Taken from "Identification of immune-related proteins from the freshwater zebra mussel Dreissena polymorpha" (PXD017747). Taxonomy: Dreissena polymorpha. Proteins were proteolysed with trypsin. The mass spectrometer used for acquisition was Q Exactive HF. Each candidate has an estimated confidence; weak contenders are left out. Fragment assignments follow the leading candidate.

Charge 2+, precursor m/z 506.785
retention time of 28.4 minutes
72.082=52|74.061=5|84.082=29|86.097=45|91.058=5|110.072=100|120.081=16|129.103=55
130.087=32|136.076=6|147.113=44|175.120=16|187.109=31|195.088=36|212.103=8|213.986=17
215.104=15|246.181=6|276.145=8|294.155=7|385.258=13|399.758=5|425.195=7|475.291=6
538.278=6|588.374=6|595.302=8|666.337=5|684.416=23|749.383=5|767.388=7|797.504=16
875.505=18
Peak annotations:
* 110.07 = imm(H)
* 129.10 = y(1)-H2O
* 72.08 = imm(V)
* 86.10 = imm(L/I)
* 147.11 = y(1)
* 195.09 = b(2)
* 130.09 = y(1)-NH3
* 84.08 = imm(K-NH3)
* 875.51 = y(9)
* 276.15 = b(3)-H2O
* 595.30 = b(6)
* 767.39 = b(8)
* 294.16 = b(3)
* 425.20 = b(4)
* 538.28 = b(5)
* 588.37 = y(6)
* 475.29 = y(5)
* 246.18 = y(2)
* 749.38 = b(8)-H2O
* 666.34 = b(7)
* 74.06 = imm(T)
Top hit: HGVMIGATVK
How sure: high, 99%
Modifications: none
Elemental formula: C44H77N13O12S
Calculated monoisotopic mass: 1011.5535 Da
Bond coverage: 9 of 9
From protein: phosphoenolpyruvate carboxykinase (GTP) (DPMN_174514, A0A9D4E6I1)
Species: Dreissena polymorpha
Measured neutral mass: 1011.555 Da